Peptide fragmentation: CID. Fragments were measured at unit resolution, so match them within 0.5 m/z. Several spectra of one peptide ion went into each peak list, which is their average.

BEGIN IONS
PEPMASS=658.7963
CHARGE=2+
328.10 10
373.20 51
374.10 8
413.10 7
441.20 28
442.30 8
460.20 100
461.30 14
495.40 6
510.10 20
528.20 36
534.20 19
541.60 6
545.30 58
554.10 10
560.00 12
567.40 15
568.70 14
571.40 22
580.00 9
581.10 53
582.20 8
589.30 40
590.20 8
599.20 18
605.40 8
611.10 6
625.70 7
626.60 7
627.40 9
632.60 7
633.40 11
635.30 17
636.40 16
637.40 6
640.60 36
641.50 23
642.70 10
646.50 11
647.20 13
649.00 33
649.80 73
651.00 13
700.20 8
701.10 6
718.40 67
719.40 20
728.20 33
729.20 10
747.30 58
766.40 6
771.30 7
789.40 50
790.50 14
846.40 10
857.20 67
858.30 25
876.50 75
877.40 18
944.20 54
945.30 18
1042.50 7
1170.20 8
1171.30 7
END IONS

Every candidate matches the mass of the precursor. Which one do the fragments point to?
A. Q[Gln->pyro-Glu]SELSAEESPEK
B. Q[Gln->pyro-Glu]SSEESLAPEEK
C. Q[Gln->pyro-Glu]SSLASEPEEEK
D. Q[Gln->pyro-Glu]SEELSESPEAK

The answer is A.

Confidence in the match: 0.99
Identified fragments: b3 = 328.10 | y3 = 373.20 | y3 13C = 374.10 | a4 = 413.10 | b4 = 441.20 | y4 = 460.20 | y4 13C = 461.30 | y9++ = 495.40 | b5-H2O = 510.10 | b5 = 528.20 | y10++ = 560.00 | y5 = 589.30 | y5 13C = 590.20 | b6 = 599.20 | precursor-H2O++ = 649.80 | y6 = 718.40 | y6 13C = 719.40 | b7 = 728.20 | b7 13C = 729.20 | y7-H2O = 771.30 | y7 = 789.40 | y7 13C = 790.50 | b8 = 857.20 | b8 13C = 858.30 | y8 = 876.50 | y8 13C = 877.40 | b9 = 944.20 | b9 13C = 945.30